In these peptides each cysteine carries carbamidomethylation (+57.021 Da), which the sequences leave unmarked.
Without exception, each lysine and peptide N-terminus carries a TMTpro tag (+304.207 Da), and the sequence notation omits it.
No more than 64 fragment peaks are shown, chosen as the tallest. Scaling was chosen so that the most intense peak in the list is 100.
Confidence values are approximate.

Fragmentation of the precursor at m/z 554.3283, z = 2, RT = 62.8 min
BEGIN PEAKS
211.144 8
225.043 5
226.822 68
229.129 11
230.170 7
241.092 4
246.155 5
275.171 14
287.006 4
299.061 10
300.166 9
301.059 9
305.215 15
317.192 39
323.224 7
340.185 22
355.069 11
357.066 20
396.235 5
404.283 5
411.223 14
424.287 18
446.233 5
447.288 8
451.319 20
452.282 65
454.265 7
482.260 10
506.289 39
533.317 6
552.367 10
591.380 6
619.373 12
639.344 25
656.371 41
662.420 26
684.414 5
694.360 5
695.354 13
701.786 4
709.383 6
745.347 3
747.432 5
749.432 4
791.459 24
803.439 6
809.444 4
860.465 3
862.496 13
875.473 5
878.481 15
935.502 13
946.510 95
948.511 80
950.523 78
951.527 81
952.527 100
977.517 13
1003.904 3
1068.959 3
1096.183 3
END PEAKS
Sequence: FPLEAAR (highly likely)
Calculated monoisotopic mass: 1106.6409 Da
Backbone bonds with an ion: 4 of 6
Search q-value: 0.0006
Protein's organism: Bdellovibrio bacteriovorus
Measured neutral mass: 1106.642 Da
What each peak is: 229.13: y2-NH3; 246.16: y2; 300.17: y3-NH3; 305.22: cleaved tag; 317.19: y3; 340.19: int(PLE); 411.22: int(PLEA); 424.29: a1; 446.23: y4; 452.28: b1; 482.26: int(PLEAA); 639.34: y6-NH3; 656.37: y6; 662.42: b3; 791.46: b4; 862.50: b5

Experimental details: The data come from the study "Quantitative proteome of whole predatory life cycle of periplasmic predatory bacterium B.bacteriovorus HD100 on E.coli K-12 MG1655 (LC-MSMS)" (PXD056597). The sample comes from Bdellovibrio bacteriovorus HD100. The sample: strain: HD100 and K-12 MG1655; material: cell pellet; genotype: wild type; medium: Ca/HEPES buffer. The proteins were cleaved with trypsin. Which instrument? Orbitrap Fusion Lumos.